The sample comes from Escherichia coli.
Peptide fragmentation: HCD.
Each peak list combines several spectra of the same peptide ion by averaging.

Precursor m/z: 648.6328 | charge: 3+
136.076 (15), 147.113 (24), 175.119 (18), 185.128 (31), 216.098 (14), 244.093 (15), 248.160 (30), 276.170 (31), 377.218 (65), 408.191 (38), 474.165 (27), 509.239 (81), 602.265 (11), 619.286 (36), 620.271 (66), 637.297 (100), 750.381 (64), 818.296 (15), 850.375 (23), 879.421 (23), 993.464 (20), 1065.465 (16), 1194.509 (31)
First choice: KFTPTC(cam)DTNEIQTC(cam)TK
Confidence: 0.99
Modified residues: carbamidomethylation on C6 and carbamidomethylation on C14
Monoisotopic mass: 1942.8765 Da
Bonds covered: 11 of 15
Source protein: Phosphoethanolamine transferase EptA (eptA, P30845)
Position in protein: 399-414
Organism: Escherichia coli
Stretches of unproven order: K1-F2, P4-D7
Peaks accounted for:
136.076 15 none
147.113 24 y1
175.119 18 none
185.128 31 none
216.098 14 int TN
244.093 15 int NE
248.160 30 y2
276.170 31 b2
377.218 65 b3
408.191 38 y3
474.165 27 int PTC(cam)D
509.239 81 y4
602.265 11 none
619.286 36 y5-H2O
620.271 66 y5-NH3
637.297 100 y5
750.381 64 y6
818.296 15 none
850.375 23 b7
879.421 23 y7
993.464 20 y8
1065.465 16 b9
1194.509 31 b10